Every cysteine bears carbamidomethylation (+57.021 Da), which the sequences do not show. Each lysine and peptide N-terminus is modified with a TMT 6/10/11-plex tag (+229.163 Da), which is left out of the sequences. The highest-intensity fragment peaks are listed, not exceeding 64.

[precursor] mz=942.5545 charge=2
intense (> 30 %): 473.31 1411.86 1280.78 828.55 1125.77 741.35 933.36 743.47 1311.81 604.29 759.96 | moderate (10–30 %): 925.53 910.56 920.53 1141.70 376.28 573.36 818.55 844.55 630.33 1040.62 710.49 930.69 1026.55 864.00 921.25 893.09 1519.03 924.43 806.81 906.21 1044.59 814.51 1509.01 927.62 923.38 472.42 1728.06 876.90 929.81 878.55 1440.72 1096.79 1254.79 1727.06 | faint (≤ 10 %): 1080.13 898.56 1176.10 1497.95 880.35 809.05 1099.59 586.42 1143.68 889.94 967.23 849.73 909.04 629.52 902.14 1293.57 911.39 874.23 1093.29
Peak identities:
- 376.28: y1 +K
- 473.31: y2 +P
- 604.29: y3 +M
- 741.35: y4 +H
- 1040.62: y7 +VTV
- 1141.70: y8 +T
- 1254.79: y9 +I
- 1311.81: y10 +G
- 1440.72: y11 +E
- 573.36: b3 +TIE
- 630.33: b4 +G
- 743.47: b5 +I
- 844.55: b6 +T
- 1044.59: b8 +VT
- 1143.68: b9 +V
- 1280.78: b10 +H
- 1411.86: b11 +M
- 586.42: y3-H2O
- 925.53: b7-H2O
- 1026.55: b8-H2O
- 1125.77: b9-H2O
- 933.36: precursor-H2O(2+)
Putative peptide: TIEGITVTVHMPK (confidence 0.99)
Modified residues: only the fixed ones | Calculated monoisotopic mass: 1883.0956 Da | Intensity explained: 54% | Bonds covered: 10 of 12 | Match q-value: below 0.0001 | Measured neutral mass: 1883.094 Da | Order not shown by the fragments: T1-I2, V7-T8

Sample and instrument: The biological source of the sample is Rattus norvegicus. Sample conditions: strain: Han Wistar (RjHan:WI); time: 12 weeks on diet; diet: CDAA and CSAA animals mixed in one TMT plex. Protein digestion was performed with trypsin. Setup: Orbitrap Fusion Lumos, CID. Fragment masses are of low resolution, good to about 0.5 m/z.